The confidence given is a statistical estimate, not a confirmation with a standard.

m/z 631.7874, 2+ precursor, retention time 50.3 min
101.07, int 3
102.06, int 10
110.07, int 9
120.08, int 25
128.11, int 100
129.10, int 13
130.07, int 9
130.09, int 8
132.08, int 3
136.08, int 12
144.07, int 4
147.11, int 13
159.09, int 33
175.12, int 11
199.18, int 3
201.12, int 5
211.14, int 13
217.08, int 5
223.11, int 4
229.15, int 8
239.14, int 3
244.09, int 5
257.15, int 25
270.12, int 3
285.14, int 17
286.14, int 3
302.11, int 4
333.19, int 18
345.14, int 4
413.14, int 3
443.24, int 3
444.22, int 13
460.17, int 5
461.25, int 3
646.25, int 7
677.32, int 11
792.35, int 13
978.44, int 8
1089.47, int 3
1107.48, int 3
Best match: [+42.0106]-IEWDTDQWK
Chance of being right: 0.99
Alternative assignments: nothing close
Theoretical neutral mass: 1261.5615 Da
Explained intensity: 70%
Observed mass: 1261.560 Da
Marked peaks: 147.11 = y1, 333.19 = y2, 461.25 = y3, 677.32 = y5, 792.35 = y6, 1107.48 = y8, 285.14 = b2, 129.10 = y1-H2O, 130.09 = y1-NH3, 443.24 = y3-H2O, 444.22 = y3-NH3, 1089.47 = y8-H2O, 128.11 = a1, 257.15 = a2, 217.08 = int(DT), 244.09 = int(DQ), 302.11 = int(WD), 345.14 = int(TDQ), 460.17 = int(DTDQ), 101.07 = immonium Q, 102.06 = immonium E, 159.09 = immonium W

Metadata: The sample was taken from Homo sapiens. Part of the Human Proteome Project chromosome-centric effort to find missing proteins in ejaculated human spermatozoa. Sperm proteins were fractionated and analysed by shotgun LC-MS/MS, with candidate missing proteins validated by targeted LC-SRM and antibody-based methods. Conditions of this sample: material: ejaculated spermatozoa. The proteins had been digested by trypsin. Fragmentation was carried out by HCD.